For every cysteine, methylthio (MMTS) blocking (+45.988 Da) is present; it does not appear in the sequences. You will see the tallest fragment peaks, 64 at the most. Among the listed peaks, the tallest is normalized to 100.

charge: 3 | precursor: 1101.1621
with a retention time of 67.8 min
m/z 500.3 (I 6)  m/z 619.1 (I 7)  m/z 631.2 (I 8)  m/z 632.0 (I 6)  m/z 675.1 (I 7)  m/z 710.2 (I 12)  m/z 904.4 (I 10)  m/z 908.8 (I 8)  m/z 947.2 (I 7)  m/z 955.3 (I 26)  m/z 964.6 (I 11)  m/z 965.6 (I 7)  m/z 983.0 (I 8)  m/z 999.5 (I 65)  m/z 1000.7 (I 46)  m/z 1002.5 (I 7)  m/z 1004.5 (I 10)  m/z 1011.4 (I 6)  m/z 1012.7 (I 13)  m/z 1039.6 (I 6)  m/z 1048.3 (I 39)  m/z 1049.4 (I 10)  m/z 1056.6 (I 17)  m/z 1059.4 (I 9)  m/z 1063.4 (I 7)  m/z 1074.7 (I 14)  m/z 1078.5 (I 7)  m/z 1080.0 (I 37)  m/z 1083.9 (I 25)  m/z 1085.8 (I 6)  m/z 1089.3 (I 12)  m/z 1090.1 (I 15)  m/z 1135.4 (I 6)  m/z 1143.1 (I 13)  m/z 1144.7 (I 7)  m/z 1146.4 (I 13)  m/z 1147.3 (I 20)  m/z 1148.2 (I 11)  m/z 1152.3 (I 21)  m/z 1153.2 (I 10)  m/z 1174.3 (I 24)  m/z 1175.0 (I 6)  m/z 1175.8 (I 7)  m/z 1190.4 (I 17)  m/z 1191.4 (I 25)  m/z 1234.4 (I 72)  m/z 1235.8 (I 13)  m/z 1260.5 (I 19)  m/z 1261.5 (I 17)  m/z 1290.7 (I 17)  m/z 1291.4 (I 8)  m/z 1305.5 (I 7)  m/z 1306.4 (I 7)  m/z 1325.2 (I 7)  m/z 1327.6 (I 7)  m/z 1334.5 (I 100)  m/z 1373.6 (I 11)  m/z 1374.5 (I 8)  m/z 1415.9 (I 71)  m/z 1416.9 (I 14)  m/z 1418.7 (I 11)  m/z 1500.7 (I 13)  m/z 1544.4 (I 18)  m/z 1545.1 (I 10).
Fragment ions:
y8(2+): 500.3
y5: 675.1
b15(2+): 908.8
y8: 999.5
y8 M+1: 1000.7
b9: 1063.4
b18(2+): 1078.5
b19-H2O(2+): 1143.1
y9: 1146.4
b19(2+): 1152.3
y19-H2O(2+): 1175.0
b10: 1191.4
y10: 1260.5
y10 M+1: 1261.5
b11: 1305.5
y11: 1373.6
y11 M+1: 1374.5
Top hit: ADN(+0.98)N(+0.98)FNKEQQNAFYEILNM(+15.99)PNLNEEQR
How sure: very low, 15%
Lower-ranked matches: ADN(+0.98)NFN(+0.98)KEQQNAFYEILNM(+15.99)PNLNEEQR [very low, 15%]; ADN(+0.98)NFNKEQ(+0.98)QNAFYEILNM(+15.99)PNLNEEQR [very low, 10%]; ADN(+0.98)NFNKEQQN(+0.98)AFYEILNM(+15.99)PNLNEEQR [very low, 10%]

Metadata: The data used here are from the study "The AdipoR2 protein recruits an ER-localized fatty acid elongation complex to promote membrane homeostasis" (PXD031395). Species listed for the study: Caenorhabditis elegans and Homo sapiens. Sample conditions: material: whole worms; genotype: HA::PAQR-2 (endogenous tag); extract: anti-HA immunoprecipitate; method: Orbitrap Fusion, CID ion trap. Protein digestion was performed with trypsin. The technique used to fragment the peptides was CID. The fragment scans are low resolution (about ±0.5 m/z).